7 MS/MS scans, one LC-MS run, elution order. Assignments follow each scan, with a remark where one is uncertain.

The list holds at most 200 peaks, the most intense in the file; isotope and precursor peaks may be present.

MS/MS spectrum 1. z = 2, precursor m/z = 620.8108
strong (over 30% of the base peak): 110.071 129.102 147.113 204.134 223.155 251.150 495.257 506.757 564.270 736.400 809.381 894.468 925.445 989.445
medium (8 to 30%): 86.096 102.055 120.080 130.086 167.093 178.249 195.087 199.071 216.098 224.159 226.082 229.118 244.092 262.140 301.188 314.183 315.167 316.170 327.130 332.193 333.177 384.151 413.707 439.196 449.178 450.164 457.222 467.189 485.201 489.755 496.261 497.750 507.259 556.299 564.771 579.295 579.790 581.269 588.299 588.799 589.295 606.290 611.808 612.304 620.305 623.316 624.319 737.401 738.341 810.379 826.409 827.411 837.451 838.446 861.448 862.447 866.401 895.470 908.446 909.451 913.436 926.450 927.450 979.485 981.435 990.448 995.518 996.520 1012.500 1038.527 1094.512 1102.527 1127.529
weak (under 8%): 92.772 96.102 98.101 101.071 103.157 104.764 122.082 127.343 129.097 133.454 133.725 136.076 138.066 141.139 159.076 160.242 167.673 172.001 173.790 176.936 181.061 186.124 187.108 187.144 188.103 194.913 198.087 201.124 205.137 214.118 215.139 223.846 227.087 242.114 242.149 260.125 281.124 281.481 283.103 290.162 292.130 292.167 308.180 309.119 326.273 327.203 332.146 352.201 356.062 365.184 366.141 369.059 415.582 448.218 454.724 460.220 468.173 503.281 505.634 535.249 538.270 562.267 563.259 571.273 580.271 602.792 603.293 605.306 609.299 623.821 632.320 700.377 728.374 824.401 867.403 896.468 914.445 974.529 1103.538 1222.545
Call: IDVSH(cam)EAVADK [very likely, 90%]
Molecular formula: C52H85N15O20
Intensity explained: 30%
Cleavages seen: 10 of 10
Peak labels: immonium L/I 86.10; immonium E 102.06; immonium H 110.07; y1-H2O 129.10; y1-NH3 130.09; y1 147.11; a2 201.12; b2 229.12; int AVA 242.15; y2 262.14; y3-H2O 315.17; y3 333.18; y7++ 413.71; y8-H2O++ 448.22; b8++ 454.72; y8++ 457.22; y9-H2O++ 497.75; y5 503.28; y9++ 506.76; y9++ isotope 507.26; y10++ 564.27; y10++ isotope 564.77; b5 609.30; p-H2O++ 611.81; y6 632.32; b6 738.34; b7 809.38; b7 isotope 810.38; y7 826.41; y7 isotope 827.41; b8 908.45; b8 isotope 909.45; y8 913.44; y8 isotope 914.45; b9 979.49; y9 1012.50; b10 1094.51; y10 1127.53

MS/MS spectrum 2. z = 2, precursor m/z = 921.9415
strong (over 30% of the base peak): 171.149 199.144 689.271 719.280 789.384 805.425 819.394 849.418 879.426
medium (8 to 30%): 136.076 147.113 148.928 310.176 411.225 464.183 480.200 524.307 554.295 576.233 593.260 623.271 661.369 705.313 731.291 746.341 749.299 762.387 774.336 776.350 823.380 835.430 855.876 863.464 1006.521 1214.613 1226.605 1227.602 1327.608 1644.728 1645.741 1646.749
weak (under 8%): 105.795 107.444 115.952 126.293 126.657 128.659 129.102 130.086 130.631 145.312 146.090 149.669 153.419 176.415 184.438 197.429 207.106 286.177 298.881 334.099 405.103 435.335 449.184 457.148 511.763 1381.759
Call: VVSSEDGYE(me)TTHITYK [very likely, 90%]
Molecular formula: C81H123N19O30
Intensity explained: 30%
Cleavages seen: 10 of 15
Peak labels: y1-H2O 129.10; y1-NH3 130.09; immonium Y 136.08; y1 147.11; a2 171.15; b2 199.14; b3 286.18; y2 310.18; y3 411.23; y4 524.31; y5 661.37; y7 863.46; y8 1006.52; y10 1226.61; y10 isotope 1227.60; y14 1644.73; y14 isotope 1645.74; y14 2nd isotope 1646.75

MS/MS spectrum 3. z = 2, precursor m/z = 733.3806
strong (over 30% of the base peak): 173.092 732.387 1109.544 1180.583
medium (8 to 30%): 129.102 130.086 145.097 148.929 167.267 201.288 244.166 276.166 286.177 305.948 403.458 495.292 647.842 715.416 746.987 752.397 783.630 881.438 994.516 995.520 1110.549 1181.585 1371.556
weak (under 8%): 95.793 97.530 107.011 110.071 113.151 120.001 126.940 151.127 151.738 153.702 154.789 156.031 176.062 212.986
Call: TAIADIEEQYK(cam)K [likely, 75%]; alternatively other [long shot, 25%]
Peak labels: y1-H2O 129.10; y1-NH3 130.09; a2 145.10; b2 173.09; b3 286.18; y3 495.29; y5 752.40; y6 881.44; y7 994.52; y7 isotope 995.52; y8 1109.54; y8 isotope 1110.55; y9 1180.58; y9 isotope 1181.59

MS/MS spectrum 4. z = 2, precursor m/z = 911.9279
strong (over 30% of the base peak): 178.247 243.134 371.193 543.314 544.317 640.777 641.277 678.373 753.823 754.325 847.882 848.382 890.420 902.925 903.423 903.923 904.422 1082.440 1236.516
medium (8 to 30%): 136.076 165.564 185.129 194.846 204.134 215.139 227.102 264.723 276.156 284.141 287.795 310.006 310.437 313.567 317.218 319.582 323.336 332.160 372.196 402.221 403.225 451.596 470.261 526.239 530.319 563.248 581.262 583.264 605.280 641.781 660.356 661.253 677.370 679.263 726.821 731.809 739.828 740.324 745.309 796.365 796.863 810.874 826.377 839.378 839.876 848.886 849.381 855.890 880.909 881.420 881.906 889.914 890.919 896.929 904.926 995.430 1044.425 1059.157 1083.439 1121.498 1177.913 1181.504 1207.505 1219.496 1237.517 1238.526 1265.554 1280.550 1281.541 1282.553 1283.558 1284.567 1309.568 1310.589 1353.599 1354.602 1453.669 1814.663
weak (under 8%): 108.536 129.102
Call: IEQVATVSANNDPEIGK with a calcium ion in place of two protons (+37.947 Da); the site is not settled [very likely, 90%]
Peak labels: y1-H2O 129.10; y2 204.13; a2 215.14; b2 243.13; y3 317.22; b3 371.19; b3 isotope 372.20; b4 470.26; y5 543.31; y5 isotope 544.32; y6-NH3 679.26; p-H2O++ 902.93; p-NH3++ 903.42; p-NH3++ isotope 903.92; p-NH3++ 2nd isotope 904.42; p-NH3++ 3rd isotope 904.93; y10 1082.44; y10 isotope 1083.44; y11 1181.50; b12 1280.55; y12 1282.55; y12 isotope 1283.56; y12 2nd isotope 1284.57; y13 1353.60; y13 isotope 1354.60

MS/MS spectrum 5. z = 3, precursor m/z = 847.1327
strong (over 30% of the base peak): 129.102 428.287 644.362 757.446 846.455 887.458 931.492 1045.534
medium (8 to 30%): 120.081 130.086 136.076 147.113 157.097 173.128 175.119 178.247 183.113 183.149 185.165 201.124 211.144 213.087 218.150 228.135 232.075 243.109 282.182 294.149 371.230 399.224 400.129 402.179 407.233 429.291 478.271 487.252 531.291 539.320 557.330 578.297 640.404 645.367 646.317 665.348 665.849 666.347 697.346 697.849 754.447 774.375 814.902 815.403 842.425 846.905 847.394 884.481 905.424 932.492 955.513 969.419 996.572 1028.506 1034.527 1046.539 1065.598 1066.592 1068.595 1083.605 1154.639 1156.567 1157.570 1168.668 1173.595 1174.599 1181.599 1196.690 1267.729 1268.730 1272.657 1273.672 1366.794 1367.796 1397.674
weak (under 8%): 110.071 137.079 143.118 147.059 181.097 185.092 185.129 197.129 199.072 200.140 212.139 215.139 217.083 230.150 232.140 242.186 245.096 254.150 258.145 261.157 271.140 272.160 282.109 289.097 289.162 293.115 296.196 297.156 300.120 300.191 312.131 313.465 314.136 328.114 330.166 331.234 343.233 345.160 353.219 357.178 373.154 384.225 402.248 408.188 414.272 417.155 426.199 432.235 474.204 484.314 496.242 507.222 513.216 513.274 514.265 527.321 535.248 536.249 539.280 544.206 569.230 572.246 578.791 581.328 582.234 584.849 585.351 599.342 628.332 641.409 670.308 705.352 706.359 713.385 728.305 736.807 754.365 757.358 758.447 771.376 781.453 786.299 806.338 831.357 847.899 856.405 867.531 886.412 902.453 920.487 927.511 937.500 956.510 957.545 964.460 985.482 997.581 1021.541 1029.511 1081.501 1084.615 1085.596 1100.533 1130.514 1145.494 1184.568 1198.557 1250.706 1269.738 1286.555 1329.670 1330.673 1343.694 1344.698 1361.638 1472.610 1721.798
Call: IKEIGVNLESLAVQNC(pam)ISEPLAK [very likely, 90%]
Molecular formula: C111H191N29O36S
Intensity explained: 50%
Cleavages seen: 20 of 22
Peak labels: y1-H2O 129.10; y1-NH3 130.09; y1 147.11; int GV 157.10; int PL-CO 183.15; int LA 185.13; int ES-H2O 199.07; y2-H2O 200.14; y2-NH3 201.12; int PL 211.14; int ES 217.08; y2 218.15; int NL 228.14; int KE-CO 230.15; b2 242.19; int QN 243.11; int SLA-H2O 254.15; int KE 258.15; int GVN 271.14; int SLA 272.16; int PLA 282.18; int NC(pam) 289.10; int SEP 314.14; int LES 330.17; y3 331.23; a3 343.23; b3-H2O 353.22; int NLE 357.18; b3 371.23; int IGVN 384.23; int EIGV 399.22; int NC(pam)I 402.18; int QNC(pam) 417.16; y4 428.29; y4 isotope 429.29; b4 484.31; y9-H2O++ 514.27; y5-H2O 539.32; y5 557.33; y10-H2O++ 578.30; y10-NH3++ 578.79; b6 640.40; b6 isotope 641.41; y6 644.36; y6 isotope 645.37; b7 754.45; y7 757.45; y7 isotope 758.45; b8 867.53; y8 931.49; y8 isotope 932.49; b9 996.57; b9 isotope 997.58; y9-NH3 1028.51; y9-NH3 isotope 1029.51; y9 1045.53; y9 isotope 1046.54; b10-H2O 1065.60; b10-H2O isotope 1066.59; b10 1083.61; b10 isotope 1084.62; y10-NH3 1156.57; y10-NH3 isotope 1157.57; y10 1173.60; y10 isotope 1174.60; b11 1196.69; b12-NH3 1250.71; b12 1267.73; b12 isotope 1268.73; b12 2nd isotope 1269.74; y11 1272.66; y12 1343.69; y12 isotope 1344.70; b13 1366.79; b13 isotope 1367.80

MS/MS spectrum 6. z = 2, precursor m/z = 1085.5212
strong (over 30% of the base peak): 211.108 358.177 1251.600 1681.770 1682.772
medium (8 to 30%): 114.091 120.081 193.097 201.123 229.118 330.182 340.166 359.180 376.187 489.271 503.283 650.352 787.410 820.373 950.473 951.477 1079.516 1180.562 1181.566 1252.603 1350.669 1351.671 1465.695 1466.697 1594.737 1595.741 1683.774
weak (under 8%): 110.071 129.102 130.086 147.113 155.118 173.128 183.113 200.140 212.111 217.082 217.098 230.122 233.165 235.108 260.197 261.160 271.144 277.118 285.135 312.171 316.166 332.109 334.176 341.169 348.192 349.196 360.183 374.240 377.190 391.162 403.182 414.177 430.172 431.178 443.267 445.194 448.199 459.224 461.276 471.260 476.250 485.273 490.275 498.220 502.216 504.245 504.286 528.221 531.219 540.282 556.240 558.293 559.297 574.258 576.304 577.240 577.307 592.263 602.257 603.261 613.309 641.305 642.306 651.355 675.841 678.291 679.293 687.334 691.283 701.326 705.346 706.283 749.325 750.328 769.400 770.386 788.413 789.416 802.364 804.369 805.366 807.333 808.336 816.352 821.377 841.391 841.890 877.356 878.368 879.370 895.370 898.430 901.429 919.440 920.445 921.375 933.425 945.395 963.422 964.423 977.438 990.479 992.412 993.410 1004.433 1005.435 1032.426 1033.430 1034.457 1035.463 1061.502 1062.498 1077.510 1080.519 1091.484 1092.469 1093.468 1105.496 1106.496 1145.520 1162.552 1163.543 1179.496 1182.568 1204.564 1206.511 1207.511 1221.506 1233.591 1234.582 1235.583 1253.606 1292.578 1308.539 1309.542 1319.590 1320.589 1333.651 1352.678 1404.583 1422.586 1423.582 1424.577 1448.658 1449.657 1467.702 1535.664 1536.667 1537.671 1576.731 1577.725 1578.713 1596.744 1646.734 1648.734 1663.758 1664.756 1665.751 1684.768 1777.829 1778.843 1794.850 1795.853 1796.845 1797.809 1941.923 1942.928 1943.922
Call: (ac)-VSFISEDVATEYHFENIK [very likely, 85%]; alternatively other [long shot, 15%]
Molecular formula: C99H144N22O33
Intensity explained: 79%
Cleavages seen: 16 of 17
Peak labels: immonium H 110.07; a1 114.09; immonium F 120.08; y1-H2O 129.10; y1-NH3 130.09; y1 147.11; a2 201.12; b2-H2O 211.11; b2-H2O isotope 212.11; int SE 217.08; int SF-H2O 217.10; b2 229.12; b2 isotope 230.12; int FI-CO 233.17; int SF 235.11; y2 260.20; int FI 261.16; int FE 277.12; int HF 285.14; int SED 332.11; a3 348.19; a3 isotope 349.20; b3-H2O 358.18; b3-H2O isotope 359.18; b3-H2O 2nd isotope 360.18; y3 374.24; b3 376.19; b3 isotope 377.19; int FEN 391.16; int HFE 414.18; int EYH 430.17; int SEDV 431.18; int ISED 445.19; int YHF 448.20; a4 461.28; b4-H2O 471.26; y4-H2O 485.27; b4 489.27; b4 isotope 490.28; y4 503.28; int FENI 504.25; y4 isotope 504.29; int HFEN 528.22; int TEYH 531.22; b5-H2O 558.29; b5-H2O isotope 559.30; b5 576.30; int EYHF 577.24; b5 isotope 577.31; y5 650.35; y5 isotope 651.36; y11++ 675.84; b6-H2O 687.33; b6 705.35; y6-H2O 769.40; y6-NH3 770.39; y6 787.41; y6 isotope 788.41; y6 2nd isotope 789.42; b7-H2O 802.36; b7 820.37; b7 isotope 821.38; y14++ 841.39; y14++ isotope 841.89; b8-H2O 901.43; b8 919.44; b8 isotope 920.45; y7 950.47; y7 isotope 951.48; b9 990.48; y8-H2O 1061.50; y8-H2O isotope 1062.50; y8 1079.52; y8 isotope 1080.52; y9-H2O 1162.55; y9-NH3 1163.54; y9 1180.56; y9 isotope 1181.57; y9 2nd isotope 1182.57; y10-H2O 1233.59; y10-NH3 1234.58; y10-NH3 isotope 1235.58; y10 1251.60; y10 isotope 1252.60; y10 2nd isotope 1253.61; y11-NH3 1333.65; y11 1350.67; y11 isotope 1351.67; y11 2nd isotope 1352.68; y12-NH3 1448.66; y12-NH3 isotope 1449.66; y12 1465.70; y12 isotope 1466.70; y12 2nd isotope 1467.70; y13-H2O 1576.73; y13-H2O isotope 1577.73; y13 1594.74; y13 isotope 1595.74; y13 2nd isotope 1596.74; y14-H2O 1663.76; y14-NH3 1664.76; y14-NH3 isotope 1665.75; y14 1681.77; y14 isotope 1682.77; y14 2nd isotope 1683.77; y14 3rd isotope 1684.77; y15-NH3 1777.83; y15-NH3 isotope 1778.84; y15 1794.85; y15 isotope 1795.85; y15 2nd isotope 1796.85; y16 1941.92; y16 isotope 1942.93; y16 2nd isotope 1943.92

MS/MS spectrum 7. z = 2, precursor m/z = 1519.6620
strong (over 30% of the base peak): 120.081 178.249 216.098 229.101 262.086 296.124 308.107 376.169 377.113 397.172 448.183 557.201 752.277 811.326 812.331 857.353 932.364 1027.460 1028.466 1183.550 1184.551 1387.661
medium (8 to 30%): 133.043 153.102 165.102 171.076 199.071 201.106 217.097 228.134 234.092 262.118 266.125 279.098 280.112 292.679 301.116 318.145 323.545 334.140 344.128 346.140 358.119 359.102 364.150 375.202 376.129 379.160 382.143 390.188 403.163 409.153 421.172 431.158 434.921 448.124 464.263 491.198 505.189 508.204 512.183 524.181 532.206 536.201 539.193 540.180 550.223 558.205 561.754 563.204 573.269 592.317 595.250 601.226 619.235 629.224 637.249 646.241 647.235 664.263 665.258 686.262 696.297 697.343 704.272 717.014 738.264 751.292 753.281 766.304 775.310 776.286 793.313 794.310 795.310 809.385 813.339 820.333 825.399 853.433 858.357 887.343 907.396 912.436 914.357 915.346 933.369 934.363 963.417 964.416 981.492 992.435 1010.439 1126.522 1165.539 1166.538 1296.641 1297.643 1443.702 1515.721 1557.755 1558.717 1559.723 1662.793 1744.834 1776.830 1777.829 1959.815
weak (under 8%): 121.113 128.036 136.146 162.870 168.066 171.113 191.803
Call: DTFGENFIGVGIHQFNQSDPMFC(cam)TNY [near certain, 99%]
Molecular formula: C135H188N34O43S2
Intensity explained: 42%
Cleavages seen: 13 of 25
Peak labels: immonium F 120.08; immonium C(cam) 133.04; b2-H2O 199.07; y2-NH3 279.10; y2 296.12; int GEN 301.12; int FGE 334.14; int DPM 344.13; b3-H2O 346.14; int C(cam)TN-H2O 358.12; b3 364.15; int NFI 375.20; int C(cam)TN 376.13; int PMF 376.17; y3-H2O 379.16; y3 397.17; b4-H2O 403.16; int FC(cam)T 409.15; b4 421.17; int SDPM 431.16; int FGEN 448.18; int DPMF 491.20; b5-H2O 532.21; int PMFC(cam) 536.20; y4-H2O 539.19; y4-NH3 540.18; y4 557.20; y4 isotope 558.21; int PMFC(cam)T 637.25; b6-H2O 646.24; b6-NH3 647.24; b6 664.26; y5-H2O 686.26; y5 704.27; int PMFC(cam)TN 751.29; b7-H2O 793.31; b7 811.33; b7 isotope 812.33; b7 2nd isotope 813.34; y7-H2O 914.36; y7-NH3 915.35; y7 932.36; y7 isotope 933.37; b9-H2O 963.42; b9-H2O isotope 964.42; b13 1387.66; b14 1515.72; b15 1662.79; b16 1776.83; b16 isotope 1777.83

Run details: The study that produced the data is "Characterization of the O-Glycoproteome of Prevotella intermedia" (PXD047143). The sample under study is from Prevotella intermedia ATCC 25611 = DSM 20706. The sample: strain: ATCC 25611. Peptides were produced with trypsin as the protease. For these measurements the instrument was Orbitrap Fusion Lumos.